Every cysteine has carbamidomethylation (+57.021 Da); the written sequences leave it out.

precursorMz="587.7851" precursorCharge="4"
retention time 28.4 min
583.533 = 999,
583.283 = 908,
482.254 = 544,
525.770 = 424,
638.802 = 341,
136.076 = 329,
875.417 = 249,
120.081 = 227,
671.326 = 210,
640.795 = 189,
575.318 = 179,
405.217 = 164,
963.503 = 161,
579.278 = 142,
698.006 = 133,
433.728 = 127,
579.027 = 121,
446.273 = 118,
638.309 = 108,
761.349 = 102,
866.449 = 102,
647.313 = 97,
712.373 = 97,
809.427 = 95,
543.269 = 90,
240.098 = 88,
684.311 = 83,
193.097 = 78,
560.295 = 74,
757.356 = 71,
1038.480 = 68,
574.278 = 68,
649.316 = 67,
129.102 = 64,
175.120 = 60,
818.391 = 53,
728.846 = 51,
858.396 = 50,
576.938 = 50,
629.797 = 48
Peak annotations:
mz,ion
120.081,immonium F
136.076,immonium Y
175.120,y1
240.098,b2-NH3
405.217,y7^2+
433.728,y8^2+
446.273,y4
482.254,y9^2+
525.770,y10^2+
543.269,b4-NH3
560.295,b4
574.278,y11-H2O^2+
575.318,y5
583.283,y11^2+
583.533,p-NH3^4+
638.309,y12-H2O^2+
638.802,y12-NH3^2+
640.795,b10-H2O^2+
647.313,y12^2+
671.326,b5-NH3
684.311,b11-H2O^2+
698.006,y18^3+
712.373,y6
728.846,y13^2+
757.356,y14^2+
761.349,b13-H2O^2+
809.427,y7
818.391,b6-NH3
866.449,y8
875.417,b7-NH3
963.503,y9
1038.480,b8-NH3
ID: QQFRQFGYQDSPGPHEALSR (confident)
Bonds covered: 14 of 19; Order not shown by the fragments: F3-R4, Q5-F6, A17-S19

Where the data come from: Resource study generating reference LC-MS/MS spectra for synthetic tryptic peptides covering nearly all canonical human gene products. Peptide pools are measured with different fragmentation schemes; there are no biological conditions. The sample: run type: standard. Fragmentation by HCD. Sample: chemically synthesised peptides.